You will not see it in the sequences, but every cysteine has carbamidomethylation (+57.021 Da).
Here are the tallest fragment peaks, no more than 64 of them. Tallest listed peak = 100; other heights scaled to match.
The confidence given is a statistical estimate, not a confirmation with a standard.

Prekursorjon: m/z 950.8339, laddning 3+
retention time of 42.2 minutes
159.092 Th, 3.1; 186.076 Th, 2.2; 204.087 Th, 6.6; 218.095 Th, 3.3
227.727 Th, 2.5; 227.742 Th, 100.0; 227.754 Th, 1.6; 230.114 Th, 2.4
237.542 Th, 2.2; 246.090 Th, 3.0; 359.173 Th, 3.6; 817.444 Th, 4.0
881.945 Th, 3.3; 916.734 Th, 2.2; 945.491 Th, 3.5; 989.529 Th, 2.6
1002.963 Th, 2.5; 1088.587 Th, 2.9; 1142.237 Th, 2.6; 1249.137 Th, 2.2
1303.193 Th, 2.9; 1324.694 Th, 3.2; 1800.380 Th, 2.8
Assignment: NMLFSGTNIAAGKAMGVVVATGVNTEIGK, probability 60%; alternatively none of these, probability 40%
Fragment annotation:
* 218.095 = a2
* 246.090 = b2
* 359.173 = b3
* 817.444 = y8
* 881.945 = b18 2+
* 989.529 = y10
* 1088.587 = y11
* 1303.193 = y27 2+

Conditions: Protein cleavage by trypsin. Fragmentation used: HCD.